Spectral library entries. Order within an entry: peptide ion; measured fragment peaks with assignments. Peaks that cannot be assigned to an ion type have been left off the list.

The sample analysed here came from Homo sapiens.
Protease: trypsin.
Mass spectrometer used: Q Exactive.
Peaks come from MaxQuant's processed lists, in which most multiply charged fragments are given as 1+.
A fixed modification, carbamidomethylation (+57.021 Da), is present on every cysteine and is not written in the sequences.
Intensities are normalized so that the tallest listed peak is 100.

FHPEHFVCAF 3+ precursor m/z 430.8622
120.082|100 "imm F"
133.044|7 "imm C(cam)"
166.087|15 "y_1"
257.142|10 "a_2"
285.137|33 "b_2"
346.153|2 "internal-HPE-H2O"
364.164|10 "internal-HPE"
483.239|3 "a_4"
501.222|1 "internal-HPEH"
511.234|9 "b_4"
610.304|4 "internal-PEHFV"
620.297|8 "a_5"
648.293|22 "b_5"
767.367|5 "a_6"
770.337|1 "internal-PEHFVC"
795.361|9 "b_6"
Match probability: 0.98